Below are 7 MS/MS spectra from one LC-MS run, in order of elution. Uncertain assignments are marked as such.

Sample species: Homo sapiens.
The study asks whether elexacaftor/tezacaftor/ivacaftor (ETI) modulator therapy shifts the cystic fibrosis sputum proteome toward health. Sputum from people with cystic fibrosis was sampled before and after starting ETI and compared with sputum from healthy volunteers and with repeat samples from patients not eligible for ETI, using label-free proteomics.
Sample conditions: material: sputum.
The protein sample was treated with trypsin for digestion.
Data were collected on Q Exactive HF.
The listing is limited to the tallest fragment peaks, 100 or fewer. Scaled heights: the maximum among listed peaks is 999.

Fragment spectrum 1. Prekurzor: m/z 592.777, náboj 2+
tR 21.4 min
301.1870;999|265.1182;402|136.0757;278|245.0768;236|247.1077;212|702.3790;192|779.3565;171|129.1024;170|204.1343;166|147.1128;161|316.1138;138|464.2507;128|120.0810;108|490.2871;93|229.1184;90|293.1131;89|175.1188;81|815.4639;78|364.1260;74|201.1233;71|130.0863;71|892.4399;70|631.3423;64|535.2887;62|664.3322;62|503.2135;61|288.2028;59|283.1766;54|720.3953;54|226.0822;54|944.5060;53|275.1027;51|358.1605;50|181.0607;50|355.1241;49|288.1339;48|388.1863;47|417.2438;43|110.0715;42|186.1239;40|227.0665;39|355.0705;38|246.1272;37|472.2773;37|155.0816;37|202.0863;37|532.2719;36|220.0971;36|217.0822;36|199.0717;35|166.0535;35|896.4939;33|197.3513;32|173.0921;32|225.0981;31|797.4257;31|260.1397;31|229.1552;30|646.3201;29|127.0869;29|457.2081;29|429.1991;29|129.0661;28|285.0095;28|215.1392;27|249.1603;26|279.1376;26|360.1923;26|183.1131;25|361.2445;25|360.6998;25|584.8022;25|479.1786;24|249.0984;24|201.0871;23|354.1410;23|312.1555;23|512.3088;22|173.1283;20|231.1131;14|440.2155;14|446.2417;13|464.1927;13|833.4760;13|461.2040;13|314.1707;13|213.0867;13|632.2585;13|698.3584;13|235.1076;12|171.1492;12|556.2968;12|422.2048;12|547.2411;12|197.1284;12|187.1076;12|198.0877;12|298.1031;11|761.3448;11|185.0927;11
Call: EYLDEAYPGK (very high)
Organism: Homo sapiens
Peaks accounted for: y1 at 147.1128, y2 at 204.1343, y3 at 301.1870, y4 at 464.2507, y5 at 535.2887, y6 at 664.3322, y7 at 779.3565, y8 at 892.4399, b2 at 293.1131, y1-H2O at 129.1024, y1-NH3 at 130.0863, y2-H2O at 186.1239, y2-NH3 at 187.1076, y3-H2O at 283.1766, y4-H2O at 446.2417, y6-H2O at 646.3201, y7-H2O at 761.3448, b2-H2O at 275.1027, b3-H2O at 388.1863, b4-H2O at 503.2135, b5-H2O at 632.2585, a2 at 265.1182, int. PG-CO at 127.0869, int. PG at 155.0816, int. EA-CO at 173.0921, int. EA at 201.0871, int. LD-CO at 201.1233, int. DE-CO at 217.0822, int. DE-H2O at 227.0665, int. LD at 229.1184, int. AY at 235.1076, int. DE at 245.0768, int. DEA-H2O at 298.1031, int. DEA at 316.1138, int. LDE at 358.1605, int. LDEA at 429.1991, int. EAYP at 461.2040, int. DEAY at 479.1786, imm. Y at 136.0757

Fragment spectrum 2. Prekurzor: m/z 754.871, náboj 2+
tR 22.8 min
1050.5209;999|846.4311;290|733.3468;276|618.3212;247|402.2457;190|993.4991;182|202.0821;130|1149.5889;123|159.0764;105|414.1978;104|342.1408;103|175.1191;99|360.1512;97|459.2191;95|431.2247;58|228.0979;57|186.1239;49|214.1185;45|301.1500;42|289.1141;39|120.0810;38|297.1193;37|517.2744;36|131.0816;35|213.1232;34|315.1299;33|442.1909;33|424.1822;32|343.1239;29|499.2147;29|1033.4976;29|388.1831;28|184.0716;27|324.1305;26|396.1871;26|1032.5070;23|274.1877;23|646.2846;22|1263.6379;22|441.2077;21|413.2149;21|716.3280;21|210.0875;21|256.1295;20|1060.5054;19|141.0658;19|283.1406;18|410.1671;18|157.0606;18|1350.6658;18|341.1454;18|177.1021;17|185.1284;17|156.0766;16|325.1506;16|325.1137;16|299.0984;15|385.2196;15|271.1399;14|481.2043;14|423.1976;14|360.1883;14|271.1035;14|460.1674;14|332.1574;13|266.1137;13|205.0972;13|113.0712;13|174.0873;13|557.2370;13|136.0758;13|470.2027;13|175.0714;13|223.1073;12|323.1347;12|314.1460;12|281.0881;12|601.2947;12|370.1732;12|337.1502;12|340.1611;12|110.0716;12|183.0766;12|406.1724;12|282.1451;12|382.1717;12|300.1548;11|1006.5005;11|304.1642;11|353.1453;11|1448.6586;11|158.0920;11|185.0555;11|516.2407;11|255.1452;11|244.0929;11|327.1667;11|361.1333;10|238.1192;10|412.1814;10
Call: ASSNVGFIDTDQVR (very high)
Organism: Homo sapiens
Peaks accounted for: y1 at 175.1191, y2 at 274.1877, y3 at 402.2457, y4 at 517.2744, y5 at 618.3212, y6 at 733.3468, y7 at 846.4311, y8 at 993.4991, y9 at 1050.5209, y10 at 1149.5889, y11 at 1263.6379, y12 at 1350.6658, b2 at 159.0764, b4 at 360.1512, b5 at 459.2191, b6 at 516.2407, y1-NH3 at 158.0920, y3-NH3 at 385.2196, y5-NH3 at 601.2947, y9-H2O at 1032.5070, y9-NH3 at 1033.4976, b2-H2O at 141.0658, b3-H2O at 228.0979, b4-H2O at 342.1408, b4-NH3 at 343.1239, b5-H2O at 441.2077, b5-NH3 at 442.1909, b6-NH3 at 499.2147, b7-NH3 at 646.2846, a2 at 131.0816, a4 at 332.1574, a5 at 431.2247, int. SS-H2O at 157.0606, int. SN-CO at 174.0873, int. SS at 175.0714, int. GF-CO at 177.1021, int. SN-H2O at 184.0716, int. NV-CO at 186.1239, int. SN at 202.0821, int. GF at 205.0972, int. NV at 214.1185, int. DQ at 244.0929, int. SSN-H2O at 271.1035, int. NVG at 271.1399, int. SNV-H2O at 283.1406, int. SSN at 289.1141, int. SNV at 301.1500, int. VGF at 304.1642, int. SSNV at 388.1831, int. DTDQ at 460.1674, imm. F at 120.0810

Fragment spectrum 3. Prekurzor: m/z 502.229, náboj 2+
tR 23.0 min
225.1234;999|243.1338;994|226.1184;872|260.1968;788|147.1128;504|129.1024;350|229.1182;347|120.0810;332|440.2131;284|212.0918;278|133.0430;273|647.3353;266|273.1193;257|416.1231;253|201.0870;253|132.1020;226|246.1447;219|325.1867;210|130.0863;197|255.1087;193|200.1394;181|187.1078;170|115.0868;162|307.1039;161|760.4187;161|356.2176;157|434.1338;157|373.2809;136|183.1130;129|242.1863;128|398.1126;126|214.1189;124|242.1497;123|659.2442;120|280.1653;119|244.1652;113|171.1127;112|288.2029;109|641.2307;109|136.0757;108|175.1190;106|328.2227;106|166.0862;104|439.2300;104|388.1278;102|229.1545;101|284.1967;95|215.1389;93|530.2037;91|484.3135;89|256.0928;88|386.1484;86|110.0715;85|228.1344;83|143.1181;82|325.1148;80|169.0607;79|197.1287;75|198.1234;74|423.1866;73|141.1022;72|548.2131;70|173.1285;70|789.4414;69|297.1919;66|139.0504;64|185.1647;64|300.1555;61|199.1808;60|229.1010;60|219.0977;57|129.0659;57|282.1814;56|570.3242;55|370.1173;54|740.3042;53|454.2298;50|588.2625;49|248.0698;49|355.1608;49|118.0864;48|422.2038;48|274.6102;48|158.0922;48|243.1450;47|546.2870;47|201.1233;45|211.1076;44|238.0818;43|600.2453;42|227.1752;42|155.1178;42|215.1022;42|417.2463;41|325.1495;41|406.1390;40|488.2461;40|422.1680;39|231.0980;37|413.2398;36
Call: EGSC[Carbamidomethyl]PQVNI (moderate)
Peaks accounted for: y1 at 132.1020, y2 at 246.1447, y5 at 570.3242, b4 at 434.1338, b6 at 659.2442, y2-H2O at 228.1344, y2-NH3 at 229.1182, b2-H2O at 169.0607, b3-H2O at 256.0928, b4-H2O at 416.1231, b6-H2O at 641.2307, b7-H2O at 740.3042, a4 at 406.1390, imm. C(cam) at 133.0430

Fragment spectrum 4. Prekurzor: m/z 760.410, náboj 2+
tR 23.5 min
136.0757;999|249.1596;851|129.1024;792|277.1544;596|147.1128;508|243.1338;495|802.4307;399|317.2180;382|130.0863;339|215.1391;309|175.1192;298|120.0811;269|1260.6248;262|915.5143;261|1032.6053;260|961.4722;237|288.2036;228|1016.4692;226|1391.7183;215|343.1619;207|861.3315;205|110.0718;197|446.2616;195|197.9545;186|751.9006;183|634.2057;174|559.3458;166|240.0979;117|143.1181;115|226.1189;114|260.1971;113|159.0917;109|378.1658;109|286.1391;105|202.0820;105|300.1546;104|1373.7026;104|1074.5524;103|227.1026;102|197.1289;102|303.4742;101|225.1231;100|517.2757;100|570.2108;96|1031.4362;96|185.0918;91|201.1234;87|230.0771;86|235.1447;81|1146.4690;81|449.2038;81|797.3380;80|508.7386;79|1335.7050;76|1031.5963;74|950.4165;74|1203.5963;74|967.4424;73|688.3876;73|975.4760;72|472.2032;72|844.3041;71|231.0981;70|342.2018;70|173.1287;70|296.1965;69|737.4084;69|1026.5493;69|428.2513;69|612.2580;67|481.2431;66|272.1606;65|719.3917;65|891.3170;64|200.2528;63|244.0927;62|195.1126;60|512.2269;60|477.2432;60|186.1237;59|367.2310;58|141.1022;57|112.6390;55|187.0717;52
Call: KGGSFQLNELQ[Deamidated]GLK (very high)
Organism: Homo sapiens
Peaks accounted for: y1 at 147.1128, y2 at 260.1971, y3 at 317.2180, y4 at 446.2616, y5 at 559.3458, y6 at 688.3876, y7 at 802.4307, y8 at 915.5143, y13 at 1391.7183, b2 at 186.1237, b5 at 477.2432, b9 at 961.4722, b9++ at 481.2431, b10 at 1074.5524, b11 at 1203.5963, b12 at 1260.6248, b13 at 1373.7026, y1-H2O at 129.1024, y1-NH3 at 130.0863, y4-H2O at 428.2513, y9-NH3 at 1026.5493, b3-NH3 at 226.1189, prec-NH3++ at 751.9006, int. GGS at 202.0820, int. LQ[Deamidated]G at 300.1546, imm. F at 120.0811

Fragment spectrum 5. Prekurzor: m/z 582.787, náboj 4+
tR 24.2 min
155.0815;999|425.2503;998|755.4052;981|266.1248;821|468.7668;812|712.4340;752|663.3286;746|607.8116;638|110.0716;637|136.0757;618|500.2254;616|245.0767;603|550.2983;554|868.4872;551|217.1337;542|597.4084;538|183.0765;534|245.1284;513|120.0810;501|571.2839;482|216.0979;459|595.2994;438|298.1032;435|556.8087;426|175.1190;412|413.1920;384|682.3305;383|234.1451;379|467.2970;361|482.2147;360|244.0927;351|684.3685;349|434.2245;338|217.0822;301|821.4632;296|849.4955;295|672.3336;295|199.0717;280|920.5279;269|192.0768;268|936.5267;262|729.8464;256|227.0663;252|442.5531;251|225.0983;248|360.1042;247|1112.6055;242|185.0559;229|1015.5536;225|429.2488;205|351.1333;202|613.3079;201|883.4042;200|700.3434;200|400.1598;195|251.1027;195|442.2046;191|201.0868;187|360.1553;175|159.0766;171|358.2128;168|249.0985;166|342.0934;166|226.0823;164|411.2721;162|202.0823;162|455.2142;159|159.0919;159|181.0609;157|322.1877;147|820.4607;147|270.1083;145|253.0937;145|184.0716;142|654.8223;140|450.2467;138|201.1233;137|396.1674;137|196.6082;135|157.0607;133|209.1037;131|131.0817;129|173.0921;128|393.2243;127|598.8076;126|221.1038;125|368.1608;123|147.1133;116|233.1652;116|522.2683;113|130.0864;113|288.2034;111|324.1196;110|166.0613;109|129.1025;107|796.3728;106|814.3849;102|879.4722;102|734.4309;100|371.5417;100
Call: [Carbamidomethyl]-AHFSISNSAEDPFIAIHAESK (low); alternatively AH[Carbamidomethyl]FSISNSAEDPFIAIHAESK (very low)
Peaks accounted for (top candidate): y1 at 147.1133, y2 at 234.1451, y4 at 434.2245, y5 at 571.2839, y6 at 684.3685, y7 at 755.4052, y8 at 868.4872, y9 at 1015.5536, y10 at 1112.6055, y10++ at 556.8087, y10+++ at 371.5417, b2 at 266.1248, b3 at 413.1920, b4 at 500.2254, b5 at 613.3079, b6 at 700.3434, b7 at 814.3849, y1-H2O at 129.1025, y1-NH3 at 130.0864, y3-H2O++ at 173.0921, y4-NH3++ at 209.1037, b4-H2O at 482.2147, b5-H2O at 595.2994, b6-H2O at 682.3305, b7-H2O at 796.3728, b8-H2O at 883.4042, b8-H2O++ at 442.2046, int. AIH at 322.1877, int. PFI at 358.2128, int. DPF at 360.1553, int. AIHA at 393.2243, int. PFIA at 429.2488, imm. H at 110.0716, imm. F at 120.0810

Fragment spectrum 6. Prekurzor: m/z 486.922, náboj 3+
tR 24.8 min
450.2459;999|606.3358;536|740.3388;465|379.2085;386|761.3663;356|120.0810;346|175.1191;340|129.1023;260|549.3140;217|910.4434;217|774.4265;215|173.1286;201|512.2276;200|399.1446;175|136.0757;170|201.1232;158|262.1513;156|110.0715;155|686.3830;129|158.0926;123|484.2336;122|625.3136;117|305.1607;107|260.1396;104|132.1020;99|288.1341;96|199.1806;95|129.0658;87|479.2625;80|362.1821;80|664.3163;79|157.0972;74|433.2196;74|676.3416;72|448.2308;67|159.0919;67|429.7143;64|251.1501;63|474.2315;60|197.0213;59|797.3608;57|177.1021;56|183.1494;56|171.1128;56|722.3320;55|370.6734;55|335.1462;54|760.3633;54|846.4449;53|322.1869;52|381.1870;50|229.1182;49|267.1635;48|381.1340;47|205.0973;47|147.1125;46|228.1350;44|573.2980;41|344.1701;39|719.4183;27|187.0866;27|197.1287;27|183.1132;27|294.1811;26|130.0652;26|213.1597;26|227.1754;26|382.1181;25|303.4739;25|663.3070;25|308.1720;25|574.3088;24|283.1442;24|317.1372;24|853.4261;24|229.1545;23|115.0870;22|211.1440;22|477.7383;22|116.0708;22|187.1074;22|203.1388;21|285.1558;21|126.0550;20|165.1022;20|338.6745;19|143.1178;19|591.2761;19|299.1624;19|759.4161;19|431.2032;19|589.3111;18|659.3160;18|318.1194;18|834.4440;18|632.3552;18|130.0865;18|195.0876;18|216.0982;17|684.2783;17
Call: M[Oxidation]NHLIDIGVAGFR (high)
Peaks accounted for: y1 at 175.1191, y2 at 322.1869, y3 at 379.2085, y4 at 450.2459, y5 at 549.3140, y6 at 606.3358, y7 at 719.4183, y8 at 834.4440, b3 at 399.1446, b4 at 512.2276, b5 at 625.3136, b6 at 740.3388, b6++ at 370.6734, b7 at 853.4261, b8 at 910.4434, y1-NH3 at 158.0926, y2-NH3 at 305.1607, y3-NH3 at 362.1821, y4-NH3 at 433.2196, y6-NH3 at 589.3111, b3-CH4SO at 335.1462, b3-H2O at 381.1340, b3-NH3 at 382.1181, b4-CH4SO at 448.2308, b6-CH4SO at 676.3416, b6-H2O at 722.3320, b8-CH4SO at 846.4449, a4 at 484.2336, int. AG at 129.0658, int. GV-CO at 129.1023, int. IG-CO at 143.1178, int. GV at 157.0972, int. IG at 171.1128, int. GF-CO at 177.1021, int. LI-CO at 199.1806, int. ID-CO at 201.1232, int. GF at 205.0973, int. LI at 227.1754, int. GVA at 228.1350, int. ID at 229.1182, int. HL at 251.1501, int. GVAG at 285.1558, int. HLID at 479.2625, imm. H at 110.0715, imm. F at 120.0810

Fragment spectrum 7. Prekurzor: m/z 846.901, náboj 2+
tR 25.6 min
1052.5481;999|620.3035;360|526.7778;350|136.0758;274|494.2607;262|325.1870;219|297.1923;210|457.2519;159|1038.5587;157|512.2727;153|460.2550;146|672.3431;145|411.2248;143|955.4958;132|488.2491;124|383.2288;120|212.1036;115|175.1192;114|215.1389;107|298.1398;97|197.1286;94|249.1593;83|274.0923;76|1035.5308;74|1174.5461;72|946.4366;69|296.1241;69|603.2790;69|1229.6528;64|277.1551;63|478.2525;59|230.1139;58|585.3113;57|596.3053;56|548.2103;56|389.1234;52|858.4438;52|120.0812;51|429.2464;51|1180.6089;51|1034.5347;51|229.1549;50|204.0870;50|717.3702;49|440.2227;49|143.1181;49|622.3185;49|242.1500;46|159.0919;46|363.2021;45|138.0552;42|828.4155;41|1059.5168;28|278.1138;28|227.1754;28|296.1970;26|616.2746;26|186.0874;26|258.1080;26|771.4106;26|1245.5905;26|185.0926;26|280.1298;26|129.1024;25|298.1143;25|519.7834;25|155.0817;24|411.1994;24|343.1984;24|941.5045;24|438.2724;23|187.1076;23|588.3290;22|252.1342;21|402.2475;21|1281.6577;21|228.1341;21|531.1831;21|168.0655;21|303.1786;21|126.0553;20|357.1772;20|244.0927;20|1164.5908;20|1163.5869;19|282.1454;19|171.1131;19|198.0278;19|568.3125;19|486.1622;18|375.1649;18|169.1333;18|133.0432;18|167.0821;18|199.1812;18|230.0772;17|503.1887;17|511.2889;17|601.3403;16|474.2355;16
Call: GIYNADLNDEWVQR (high)
Organism: Homo sapiens
Peaks accounted for: y1 at 175.1192, y2 at 303.1786, y3 at 402.2475, y4 at 588.3290, y5 at 717.3702, y7 at 946.4366, y8 at 1059.5168, y9 at 1174.5461, y10 at 1245.5905, b2 at 171.1131, b6-H2O at 616.2746, a2 at 143.1181, imm. Y at 136.0758, imm. W at 159.0919